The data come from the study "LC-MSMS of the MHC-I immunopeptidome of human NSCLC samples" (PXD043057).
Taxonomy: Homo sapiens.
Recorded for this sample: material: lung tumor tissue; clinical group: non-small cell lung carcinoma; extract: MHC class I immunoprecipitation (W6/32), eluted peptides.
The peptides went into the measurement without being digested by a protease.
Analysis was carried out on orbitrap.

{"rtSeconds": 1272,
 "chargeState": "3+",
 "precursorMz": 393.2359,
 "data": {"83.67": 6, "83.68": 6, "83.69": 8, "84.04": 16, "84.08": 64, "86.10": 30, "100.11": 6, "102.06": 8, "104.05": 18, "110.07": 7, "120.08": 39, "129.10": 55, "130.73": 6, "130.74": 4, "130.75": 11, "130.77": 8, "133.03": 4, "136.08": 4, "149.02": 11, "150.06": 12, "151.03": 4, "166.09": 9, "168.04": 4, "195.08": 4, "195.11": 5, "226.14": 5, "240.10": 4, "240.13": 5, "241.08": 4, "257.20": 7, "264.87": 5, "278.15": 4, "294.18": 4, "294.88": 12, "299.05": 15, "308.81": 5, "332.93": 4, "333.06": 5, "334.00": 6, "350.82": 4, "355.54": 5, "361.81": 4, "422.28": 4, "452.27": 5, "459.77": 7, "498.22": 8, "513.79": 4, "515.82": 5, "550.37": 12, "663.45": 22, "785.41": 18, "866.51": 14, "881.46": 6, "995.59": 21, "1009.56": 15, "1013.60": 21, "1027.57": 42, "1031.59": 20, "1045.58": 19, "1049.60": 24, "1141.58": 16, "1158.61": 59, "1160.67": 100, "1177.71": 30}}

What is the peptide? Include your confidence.
KEQEIKKKF
Confidence: confident, 99%
Could also be: none

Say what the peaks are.
166.09 [y1+], 294.18 [y2+], 422.28 [y3+], 550.37 [y4+], 663.45 [y5+], 1049.60 [y8+], 452.27 [y7-NH3++], 1031.59 [y8-H2O+], 240.13 [b2-H2O+], 498.22 [b4-NH3+], 866.51 [b7-H2O+], 995.59 [b8-NH3+], 84.04 [immonium E-H2O], 84.08 [immonium K-NH3], 86.10 [immonium L/I], 102.06 [immonium E], 120.08 [immonium F]

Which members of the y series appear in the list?
y1, y2, y3, y4, y5 and y8.

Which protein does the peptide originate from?
FYN-binding protein 1 (FYB1, O15117), residues 496 to 504.

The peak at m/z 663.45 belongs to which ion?
m/z: 663.45 | Ion: y5+ | Description: the last 5 residues (IKKKF), charge 1+

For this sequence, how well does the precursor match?
The deviation from the calculated m/z of 393.2362 is -0.7 ppm.